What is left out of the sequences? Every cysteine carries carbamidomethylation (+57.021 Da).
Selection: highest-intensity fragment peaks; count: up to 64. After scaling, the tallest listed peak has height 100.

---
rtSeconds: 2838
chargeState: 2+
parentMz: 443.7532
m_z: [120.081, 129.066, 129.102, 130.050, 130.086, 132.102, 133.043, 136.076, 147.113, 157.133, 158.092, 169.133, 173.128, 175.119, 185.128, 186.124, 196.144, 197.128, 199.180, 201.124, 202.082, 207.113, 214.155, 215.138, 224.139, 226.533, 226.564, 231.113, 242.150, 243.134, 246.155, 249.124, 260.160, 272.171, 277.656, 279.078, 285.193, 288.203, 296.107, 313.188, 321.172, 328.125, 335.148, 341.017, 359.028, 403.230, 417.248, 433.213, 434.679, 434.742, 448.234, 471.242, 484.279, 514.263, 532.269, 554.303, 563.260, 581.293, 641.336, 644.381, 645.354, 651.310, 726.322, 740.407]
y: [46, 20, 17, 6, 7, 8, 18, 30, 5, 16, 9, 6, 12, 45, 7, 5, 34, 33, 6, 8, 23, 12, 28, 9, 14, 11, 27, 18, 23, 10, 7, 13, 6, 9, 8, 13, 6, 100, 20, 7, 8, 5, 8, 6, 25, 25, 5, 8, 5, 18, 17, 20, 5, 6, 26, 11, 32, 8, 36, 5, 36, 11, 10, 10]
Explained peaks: [(158.092, "y(1)-NH3"), (175.119, "y(1)"), (214.155, "a(2)"), (224.139, "b(2)-H2O"), (242.150, "b(2)"), (288.203, "y(2)"), (403.230, "y(3)"), (434.742, "precursor-H2O 2+"), (471.242, "internal IEDL"), (484.279, "b(4)"), (514.263, "y(4)-H2O"), (532.269, "y(4)"), (581.293, "b(5)-H2O"), (645.354, "y(5)")]
Candidate: LQIEDLR [probable]
Modified residues: none
Formula: C38H67N11O13
Error: -0.2 ppm
Intensity explained: 35%
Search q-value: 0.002
Measured neutral mass: 885.492 Da
Order taken from the database: L1-Q2
Probable co-eluting peptide: EFISNVSHELR/3 at m/z 444.23, with y(3) 417.248, y(4) 554.303, y(5) 641.336, y(6) 740.407

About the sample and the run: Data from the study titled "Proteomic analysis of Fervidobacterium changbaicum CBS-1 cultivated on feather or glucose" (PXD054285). organism=Fervidobacterium changbaicum. Recorded for this sample: strain: CBS-1; genome: CP026721. The digestion used trypsin. The peptides were measured on Orbitrap Exploris 480.